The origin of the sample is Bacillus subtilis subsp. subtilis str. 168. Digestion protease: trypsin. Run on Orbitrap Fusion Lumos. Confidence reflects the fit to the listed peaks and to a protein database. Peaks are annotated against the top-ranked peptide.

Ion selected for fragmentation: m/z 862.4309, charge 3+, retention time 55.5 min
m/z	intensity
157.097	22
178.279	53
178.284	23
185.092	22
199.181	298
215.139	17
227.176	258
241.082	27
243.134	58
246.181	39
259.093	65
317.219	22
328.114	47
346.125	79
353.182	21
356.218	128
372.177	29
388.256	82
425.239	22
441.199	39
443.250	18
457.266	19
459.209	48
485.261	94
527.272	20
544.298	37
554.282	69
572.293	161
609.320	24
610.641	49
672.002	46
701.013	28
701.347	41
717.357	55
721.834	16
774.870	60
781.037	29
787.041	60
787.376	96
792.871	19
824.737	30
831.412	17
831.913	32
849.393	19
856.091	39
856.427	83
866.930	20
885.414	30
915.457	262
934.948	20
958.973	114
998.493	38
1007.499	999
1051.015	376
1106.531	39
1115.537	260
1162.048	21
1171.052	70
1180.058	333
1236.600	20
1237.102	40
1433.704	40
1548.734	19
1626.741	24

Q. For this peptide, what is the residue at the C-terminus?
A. K (lysine).

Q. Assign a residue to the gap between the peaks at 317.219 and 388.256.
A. Taking the difference yields 71.037, in agreement with alanine (A), residue mass 71.037.

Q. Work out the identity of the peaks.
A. 246.181 y2 +VK, 317.219 y3 +A, 388.256 y4 +A, 609.320 y11++, 1433.704 y13 +SE, 717.357 y13++, 1548.734 y14 +D, 774.870 y14++, 831.412 y15++ +L, 866.930 y16++ +A, 915.457 y17++ +P, 958.973 y18++ +S, 1007.499 y19++ +P, 1051.015 y20++ +S, 1115.537 y21++ +E, 1180.058 y22++ +E, 787.041 y22+++, 1236.600 y23++ +L, 824.737 y23+++, 227.176 b2 +LL, 356.218 b3 +E, 485.261 b4 +E, 572.293 b5 +S, 998.493 y19-H2O++, 1106.531 y21-H2O++, 1171.052 y22-H2O++, 554.282 b5-H2O, 1162.048 b22-NH3++, 199.181 a2, 457.266 a4, 544.298 a5, 856.427 prec-H2O+++, 157.097 internal SP-CO, 185.092 internal SP, 215.139 internal LE-CO, 241.082 internal EE-H2O, 243.134 internal LE, 259.093 internal EE, 328.114 internal EES-H2O, 346.125 internal EES, 353.182 internal PSPA, 372.177 internal LEE, 459.209 internal LEES, 787.376 y22+++ isotope, 831.913 y15++ isotope, 1237.102 y23++ isotope

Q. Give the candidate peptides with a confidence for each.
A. LLEESPSPALDSEIREQMGDAAVK, high, 99%